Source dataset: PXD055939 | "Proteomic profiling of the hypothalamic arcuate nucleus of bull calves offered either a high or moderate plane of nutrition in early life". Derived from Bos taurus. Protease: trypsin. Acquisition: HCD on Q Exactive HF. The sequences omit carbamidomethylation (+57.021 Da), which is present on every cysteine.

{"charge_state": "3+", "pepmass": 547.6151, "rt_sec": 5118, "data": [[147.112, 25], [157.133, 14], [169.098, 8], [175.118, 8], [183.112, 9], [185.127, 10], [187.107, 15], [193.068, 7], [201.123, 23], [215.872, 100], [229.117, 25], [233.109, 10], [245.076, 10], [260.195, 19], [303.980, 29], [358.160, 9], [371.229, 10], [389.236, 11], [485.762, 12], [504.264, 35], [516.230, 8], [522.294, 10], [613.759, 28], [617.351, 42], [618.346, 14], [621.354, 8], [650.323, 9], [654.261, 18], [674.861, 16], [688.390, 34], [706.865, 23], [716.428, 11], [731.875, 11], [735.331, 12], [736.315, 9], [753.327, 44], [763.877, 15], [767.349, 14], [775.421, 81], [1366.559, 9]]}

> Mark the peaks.
y1: 147.112
int(AL-CO): 157.133
int(LS-H2O): 183.112
int(AL): 185.127
a2: 187.107
int(LS): 201.123
int(ID): 229.117
int(DE): 245.076
y2: 260.195
int(IDE): 358.160
y3-H2O: 371.229
y3: 389.236
y4: 504.264
y5: 617.351
y6: 688.390
b7-H2O: 735.331
b7: 753.327
y7: 775.421

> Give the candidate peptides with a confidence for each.
VDGHSWALSAIDELK - 99%